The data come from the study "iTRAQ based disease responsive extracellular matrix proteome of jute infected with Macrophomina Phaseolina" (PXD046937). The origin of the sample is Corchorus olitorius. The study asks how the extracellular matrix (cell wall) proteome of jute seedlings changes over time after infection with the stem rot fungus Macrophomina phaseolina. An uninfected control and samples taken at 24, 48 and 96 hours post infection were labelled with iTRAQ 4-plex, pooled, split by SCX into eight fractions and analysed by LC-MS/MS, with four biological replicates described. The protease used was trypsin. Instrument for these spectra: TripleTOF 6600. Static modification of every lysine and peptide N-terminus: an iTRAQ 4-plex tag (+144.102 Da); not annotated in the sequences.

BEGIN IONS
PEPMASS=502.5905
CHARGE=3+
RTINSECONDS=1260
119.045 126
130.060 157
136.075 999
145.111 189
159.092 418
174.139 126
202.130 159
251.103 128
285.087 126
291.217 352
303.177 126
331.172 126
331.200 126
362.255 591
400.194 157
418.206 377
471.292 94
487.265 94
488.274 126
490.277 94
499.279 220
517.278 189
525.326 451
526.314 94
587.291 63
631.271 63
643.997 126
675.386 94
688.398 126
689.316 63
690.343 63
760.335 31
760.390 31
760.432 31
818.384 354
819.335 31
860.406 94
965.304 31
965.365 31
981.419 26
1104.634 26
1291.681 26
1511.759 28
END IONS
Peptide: GESVWDYYAK (99%)
Chemical formula: C65[13C]6H100N14[15N]2O20; Theoretical neutral mass: 1504.7442 Da; Share of listed intensity explained: 71%; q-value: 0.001; Organism: Corchorus olitorius; Residues the ladder does not order: W5-D6
Ions assigned: 291.217 [y1], 362.255 [y2], 525.326 [y3], 688.398 [y4], 202.130 [b1], 331.172 [b2], 418.206 [b3], 517.278 [b4], 818.384 [b6], 981.419 [b7], 400.194 [b3-H2O], 499.279 [b4-H2O], 174.139 [a1], 303.177 [a2], 136.075 [imm. Y], 159.092 [imm. W], 145.111 [tag ion]